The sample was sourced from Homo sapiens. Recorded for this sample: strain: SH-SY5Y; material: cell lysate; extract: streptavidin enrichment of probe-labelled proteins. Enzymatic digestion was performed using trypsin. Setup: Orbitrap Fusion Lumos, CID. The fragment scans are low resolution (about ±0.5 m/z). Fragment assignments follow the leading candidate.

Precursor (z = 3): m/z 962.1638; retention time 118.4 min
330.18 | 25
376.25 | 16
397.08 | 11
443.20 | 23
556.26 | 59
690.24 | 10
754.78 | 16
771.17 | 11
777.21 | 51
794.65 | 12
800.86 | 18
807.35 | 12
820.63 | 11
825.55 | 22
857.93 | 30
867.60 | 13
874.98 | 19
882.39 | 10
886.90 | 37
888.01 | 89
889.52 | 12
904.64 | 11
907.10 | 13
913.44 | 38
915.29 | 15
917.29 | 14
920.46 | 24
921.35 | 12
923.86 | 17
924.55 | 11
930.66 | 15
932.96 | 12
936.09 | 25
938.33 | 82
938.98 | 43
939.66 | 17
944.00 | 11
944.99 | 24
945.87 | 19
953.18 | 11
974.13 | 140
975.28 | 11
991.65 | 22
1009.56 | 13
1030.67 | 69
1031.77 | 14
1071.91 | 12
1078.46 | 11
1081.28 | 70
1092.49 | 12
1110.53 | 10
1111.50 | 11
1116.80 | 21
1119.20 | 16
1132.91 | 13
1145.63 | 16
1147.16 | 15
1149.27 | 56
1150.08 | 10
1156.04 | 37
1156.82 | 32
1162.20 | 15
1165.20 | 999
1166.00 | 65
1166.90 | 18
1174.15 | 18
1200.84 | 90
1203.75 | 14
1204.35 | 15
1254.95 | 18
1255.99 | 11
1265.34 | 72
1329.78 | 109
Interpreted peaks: 556.26 b5 | 777.21 y19 3+ | 825.55 b8 | 888.01 y13 2+ | 920.46 b9-H2O | 921.35 b9-H2O isotope | 938.33 y14 2+ or b9 | 974.13 y15 2+ | 991.65 b10-H2O | 1030.67 y16 2+ | 1116.80 y18 2+ | 1156.04 y19-H2O 2+ | 1165.20 y19 2+ | 1200.84 y20 2+ | 1265.34 y21 2+ | 1329.78 y22 2+
Peptide candidates:
1. IIEEAPATIATPAVFEHMEQC[Carbamidomethyl]AVK[TMT6plex] 0.99
Modifications: carbamidomethylation on C21 and a TMT 6/10/11-plex tag on K24; Elemental formula: C125[13C]4H207N30[15N]O39S2; Calculated mass: 2883.4713 Da; Precursor error: -0.6 ppm; Share of listed intensity explained: 64%; Bonds covered: 8 of 23; Source protein: Acetyl-CoA carboxylase 1 (ACACA, Q13085); Protein positions: 387-410; Protein's organism: Homo sapiens; Precursor neutral mass: 2883.470 Da; Residues whose order the peaks leave open: A7-T8, A10-T11, P12-K24